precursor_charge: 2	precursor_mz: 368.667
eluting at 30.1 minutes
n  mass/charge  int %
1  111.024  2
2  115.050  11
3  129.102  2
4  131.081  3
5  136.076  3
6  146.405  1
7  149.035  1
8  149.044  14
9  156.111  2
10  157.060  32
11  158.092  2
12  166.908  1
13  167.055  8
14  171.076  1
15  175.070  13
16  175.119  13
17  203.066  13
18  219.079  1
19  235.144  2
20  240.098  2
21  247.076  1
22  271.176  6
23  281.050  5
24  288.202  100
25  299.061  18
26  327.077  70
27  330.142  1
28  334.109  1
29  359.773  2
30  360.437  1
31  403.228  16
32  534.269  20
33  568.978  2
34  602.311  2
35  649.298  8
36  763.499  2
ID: SDMDLR
Match probability: 99%
Alternative assignments: none
Elemental formula: C28H49N9O12S | Calculated mass: 735.3221 Da | Share of listed intensity explained: 51% | Neutral mass: 735.319 Da | Order not fixed by the main ion series: none
Fragment assignments: y1-17 (158.09); a2 (175.07); y1 (175.12); b2 (203.07); int(DM-28) (219.08); int(DM) (247.08); y2-17 (271.18); y2 (288.20); b3 (334.11); y3 (403.23); y4 (534.27); y5 (649.30)

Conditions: This one is from Homo sapiens. Protein digestion was performed with trypsin. Precursor fragmentation: HCD.